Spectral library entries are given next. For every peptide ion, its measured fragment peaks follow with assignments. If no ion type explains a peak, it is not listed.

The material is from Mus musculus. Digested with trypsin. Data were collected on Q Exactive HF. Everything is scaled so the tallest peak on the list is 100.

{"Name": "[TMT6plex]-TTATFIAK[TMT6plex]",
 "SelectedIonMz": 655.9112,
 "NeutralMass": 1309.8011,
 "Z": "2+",
 "m_z": [120.081, 230.171, 303.224, 331.218, 376.276, 404.270, 432.266, 447.314, 475.309, 503.304, 560.397, 576.357, 604.351, 707.467, 723.427, 733.411, 751.420, 808.514, 836.512, 864.504, 879.554, 935.545, 980.602],
 "RelativeIntensity": [6.5, 100.0, 13.1, 18.5, 29.4, 5.1, 17.4, 29.2, 6.0, 18.3, 14.7, 7.4, 29.9, 10.0, 10.8, 10.2, 27.8, 9.0, 3.7, 14.5, 6.1, 5.9, 5.1],
 "assignment": ["immonium F", "cleaved tag", "a1", "b1", "y1", "a2", "b2", "y2", "a3", "b3", "y3", "a4", "b4", "y4", "a5", "b5-H2O", "b5", "y5", "a6", "b6", "y6", "b7", "y7"]}
Reliability: 99%

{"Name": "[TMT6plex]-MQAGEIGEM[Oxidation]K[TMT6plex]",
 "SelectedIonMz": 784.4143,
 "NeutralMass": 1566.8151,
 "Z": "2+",
 "m_z": [230.171, 333.216, 361.211, 376.276, 459.314, 461.275, 489.270, 532.313, 560.309, 588.357, 617.330, 645.379, 718.377, 746.372, 752.417, 752.918, 758.462, 831.463, 859.456, 916.478, 944.527, 1015.567, 1017.525, 1045.521],
 "RelativeIntensity": [100.0, 8.9, 15.7, 41.3, 9.9, 4.4, 15.1, 3.6, 5.5, 2.4, 5.1, 10.5, 8.0, 18.1, 9.9, 15.3, 5.2, 3.1, 5.3, 4.1, 4.7, 3.3, 3.0, 4.3],
 "assignment": ["cleaved tag", "a1", "b1", "y1", "y2-CH4SO", "a2", "b2", "a3", "b3", "y3-CH4SO", "b4", "y4-CH4SO", "a5", "b5", "p-CH4SO^2+", "p-CH4SO^2+ isotope", "y5-CH4SO", "a6", "b6", "b7", "y7-CH4SO", "y8-CH4SO", "a8", "b8"]}
Reliability: 90%

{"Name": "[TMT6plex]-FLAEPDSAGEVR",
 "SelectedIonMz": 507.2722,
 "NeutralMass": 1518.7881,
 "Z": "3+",
 "m_z": [102.056, 112.087, 158.093, 159.077, 175.119, 185.092, 187.072, 201.087, 213.087, 216.098, 230.171, 257.161, 258.109, 274.188, 282.109, 300.119, 345.141, 349.244, 377.239, 403.230, 443.225, 460.252, 462.329, 490.324, 531.290, 533.366, 561.361, 600.311, 618.322, 662.409, 690.404, 715.337, 733.350, 812.389, 830.402, 884.469, 902.482],
 "RelativeIntensity": [27.1, 3.4, 13.9, 7.4, 41.9, 22.7, 10.3, 2.7, 26.6, 1.8, 50.8, 16.0, 5.3, 54.8, 9.5, 8.4, 4.0, 25.5, 83.6, 1.8, 6.2, 35.0, 23.5, 100.0, 18.5, 13.7, 87.1, 1.9, 56.0, 18.3, 35.9, 10.1, 32.8, 3.7, 14.0, 1.9, 2.0],
 "assignment": ["immonium E", "immonium R-NH3", "y1-NH3", "internal SA", "y1", "internal PD-CO", "internal GE", "internal AE", "internal PD", "internal SAG", "cleaved tag", "y2-NH3", "internal AGE", "y2", "internal PDS-H2O", "internal PDS", "internal SAGE", "a1", "b1", "y3", "y4-NH3", "y4", "a2", "b2", "y5", "a3", "b3", "y6-H2O", "y6", "a4", "b4", "y7-H2O", "y7", "y8-H2O", "y8", "b6-H2O", "b6"]}
Reliability: 99%

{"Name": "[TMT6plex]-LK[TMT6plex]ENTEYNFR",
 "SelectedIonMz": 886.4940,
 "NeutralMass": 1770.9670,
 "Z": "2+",
 "m_z": [120.081, 136.076, 158.093, 175.119, 230.170, 305.161, 315.260, 322.188, 343.254, 419.203, 436.233, 522.827, 587.348, 599.294, 668.881, 672.517, 700.514, 725.903, 728.338, 829.556, 877.482, 877.980, 926.402, 943.431, 943.597, 1072.465, 1145.695, 1173.690, 1429.729],
 "RelativeIntensity": [10.9, 12.3, 9.8, 32.3, 100.0, 8.3, 12.4, 7.0, 12.7, 7.7, 5.4, 5.8, 30.0, 29.5, 11.7, 5.6, 9.7, 17.2, 5.5, 6.1, 5.4, 6.3, 6.0, 14.5, 9.4, 7.0, 6.1, 9.4, 6.9],
 "assignment": ["immonium F", "immonium Y", "y1-NH3", "y1", "cleaved tag", "y2-NH3", "a1", "y2", "b1", "y3-NH3", "y3", "b5^2+", "b6^2+", "y4", "b7^2+", "a2", "b2", "b8^2+", "y5", "b3", "p-H2O^2+", "p-NH3^2+", "y7-NH3", "y7", "b4", "y8", "a6", "b6", "y9"]}
Reliability: 99%

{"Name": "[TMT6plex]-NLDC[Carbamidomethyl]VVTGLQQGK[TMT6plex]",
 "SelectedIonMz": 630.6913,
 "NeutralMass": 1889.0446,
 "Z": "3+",
 "m_z": [101.072, 133.043, 141.066, 143.118, 159.077, 171.113, 183.113, 201.124, 230.171, 242.150, 272.160, 272.668, 344.214, 376.276, 429.303, 433.298, 457.298, 543.345, 544.330, 561.357, 572.325, 671.401, 672.389, 689.417, 704.361, 732.356, 802.502, 803.429, 831.425, 859.520, 902.500, 930.493, 960.572, 1013.528, 1031.539, 1070.548, 1088.564],
 "RelativeIntensity": [11.5, 11.1, 3.4, 12.1, 5.4, 4.7, 4.6, 4.6, 42.0, 3.3, 4.1, 2.4, 16.2, 23.9, 4.6, 80.5, 17.8, 4.5, 18.5, 41.9, 69.3, 3.9, 19.0, 18.9, 23.7, 100.0, 2.6, 27.2, 61.5, 6.0, 4.1, 17.9, 6.3, 4.3, 4.3, 4.4, 8.1],
 "assignment": ["immonium Q", "immonium C(cam)", "internal TG-H2O", "internal GL-CO", "internal TG", "internal GL", "internal VT-H2O", "internal VT", "cleaved tag", "internal LQ", "internal TGL", "y3-NH3^2+", "b1", "y1", "a2", "y2", "b2", "y3-H2O", "a3", "y3", "b3", "y4-H2O", "y4-NH3", "y4", "a4", "b4", "y5", "a5", "b5", "y6", "a6", "b6", "y7", "b7-H2O", "b7", "b8-H2O", "b8"]}
Reliability: 99%

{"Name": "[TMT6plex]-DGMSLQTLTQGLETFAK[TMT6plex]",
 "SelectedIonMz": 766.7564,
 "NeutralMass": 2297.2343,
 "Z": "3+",
 "m_z": [101.072, 102.056, 120.081, 143.118, 171.113, 186.088, 187.145, 197.129, 212.104, 215.140, 230.114, 230.171, 242.151, 287.136, 345.198, 376.276, 402.220, 447.314, 505.265, 533.260, 592.298, 594.383, 602.282, 620.293, 695.431, 705.382, 715.367, 733.377, 806.464, 824.474, 833.440, 861.436, 934.488, 937.560, 944.473, 962.483, 994.577, 1057.559, 1075.570, 1158.608, 1176.618],
 "RelativeIntensity": [23.4, 11.0, 47.1, 13.2, 9.4, 11.2, 14.5, 6.3, 22.6, 12.4, 19.9, 69.2, 5.4, 17.2, 11.3, 86.3, 11.4, 96.2, 13.6, 34.9, 12.5, 52.7, 31.0, 100.0, 54.2, 27.2, 15.5, 76.7, 12.0, 31.5, 15.6, 77.8, 8.9, 7.8, 41.4, 42.0, 20.4, 6.5, 12.3, 6.6, 6.0],
 "assignment": ["immonium Q", "immonium E", "immonium F", "internal GL-CO", "internal GL", "internal QG", "internal TL-CO", "internal TL-H2O", "internal QT-H2O", "internal TL", "internal QT", "cleaved tag", "internal LQ", "internal TQG", "b1", "y1", "b2", "y2", "a3", "b3", "a4", "y3", "b4-H2O", "b4", "y4", "a5", "b5-H2O", "b5", "y5-H2O", "y5", "a6", "b6", "a7", "y6", "b7-H2O", "b7", "y7", "b8-H2O", "b8", "b9-H2O", "b9"]}
Reliability: 99%